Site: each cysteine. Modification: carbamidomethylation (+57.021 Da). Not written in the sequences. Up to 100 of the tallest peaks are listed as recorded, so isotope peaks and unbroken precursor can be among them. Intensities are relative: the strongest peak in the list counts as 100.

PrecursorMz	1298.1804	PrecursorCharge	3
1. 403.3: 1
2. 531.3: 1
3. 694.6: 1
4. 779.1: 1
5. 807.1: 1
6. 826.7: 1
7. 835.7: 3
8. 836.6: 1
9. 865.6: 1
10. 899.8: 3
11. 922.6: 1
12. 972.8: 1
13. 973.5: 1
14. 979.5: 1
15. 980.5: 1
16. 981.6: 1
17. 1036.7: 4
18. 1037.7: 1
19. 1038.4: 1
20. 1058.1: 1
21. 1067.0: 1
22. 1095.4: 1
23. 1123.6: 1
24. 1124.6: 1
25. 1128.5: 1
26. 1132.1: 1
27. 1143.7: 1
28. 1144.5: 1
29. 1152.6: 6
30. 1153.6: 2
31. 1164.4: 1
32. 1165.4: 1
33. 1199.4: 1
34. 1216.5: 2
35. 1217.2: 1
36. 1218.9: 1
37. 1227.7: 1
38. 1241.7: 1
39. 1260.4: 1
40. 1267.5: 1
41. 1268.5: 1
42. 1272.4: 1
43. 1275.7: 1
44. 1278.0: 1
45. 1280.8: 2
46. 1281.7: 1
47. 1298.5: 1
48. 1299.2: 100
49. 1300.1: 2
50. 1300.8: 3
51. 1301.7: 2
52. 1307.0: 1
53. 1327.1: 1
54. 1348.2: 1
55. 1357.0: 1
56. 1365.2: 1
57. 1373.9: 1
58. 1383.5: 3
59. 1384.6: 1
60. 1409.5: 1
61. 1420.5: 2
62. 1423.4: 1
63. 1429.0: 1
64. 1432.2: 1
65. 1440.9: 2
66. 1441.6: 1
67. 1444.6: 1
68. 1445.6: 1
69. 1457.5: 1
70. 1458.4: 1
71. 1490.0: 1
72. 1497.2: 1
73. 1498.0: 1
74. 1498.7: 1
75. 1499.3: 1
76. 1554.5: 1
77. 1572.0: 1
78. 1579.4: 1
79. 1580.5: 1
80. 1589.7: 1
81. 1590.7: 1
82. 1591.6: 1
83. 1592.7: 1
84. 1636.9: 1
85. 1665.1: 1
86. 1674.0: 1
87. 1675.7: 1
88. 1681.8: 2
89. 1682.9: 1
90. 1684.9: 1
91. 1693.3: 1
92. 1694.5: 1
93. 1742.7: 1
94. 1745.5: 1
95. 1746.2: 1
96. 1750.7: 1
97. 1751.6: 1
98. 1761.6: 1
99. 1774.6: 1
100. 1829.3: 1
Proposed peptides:
- GYGDNGGNYNN(+0.98)GGGYQGGGGNYQ(+0.98)GGGGNYQGGGGNYQGGGGR (45%)
- GYGDNGGNYNN(+0.98)GGGYQGGGGNYQGGGGN(+0.98)YQGGGGNYQGGGGR (20%)
- GYGDNGGNYNN(+0.98)GGGYQGGGGN(+0.98)YQGGGGNYQGGGGNYQGGGGR (10%)
- anything else (25%)
What each peak is under the best match: 1152.6 y26(2+), 1036.7 y12, 1383.5 y31(2+), 899.8 y20(2+), 835.7 y19(2+), 1420.5 b30-H2O(2+), 1216.5 y27(2+), 1681.8 b36(2+), 1665.1 y36(2+), 1498.0 y33(2+), 1589.7 b16, 981.6 y21(2+), 1429.0 b30(2+), 979.5 y11, 1590.7 b16 13C, 1038.4 y22(2+), 1441.6 y15, 1067.0 y23(2+), 1095.4 y24(2+), 1636.9 y35(2+), 807.1 y18(2+), 1164.4 y13, 865.6 y9, 922.6 y10, 1365.2 b29(2+), 1457.5 b31(2+), 1750.7 y38(2+), 980.5 y11 13C, 1037.7 y12 13C, 531.3 y6, 1498.7 y16, 1165.4 y13 13C, 403.3 y5, 1132.1 b24-H2O(2+), 1774.6 b38(2+), 1444.6 b15-NH3

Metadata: Sample organism: Arabidopsis thaliana. Experimental condition: strain: Columbia-0; genotype: wild type; time: 10 d growth, 5 min treatment; medium: modified Murashige and Skoog liquid medium with 1% sucrose; extract: soluble fraction, phosphopeptides enriched by TiO2; fraction: SCX fraction 7. Instrument for these spectra: LTQ Orbitrap. Expect fragment mass errors of up to 0.5 m/z.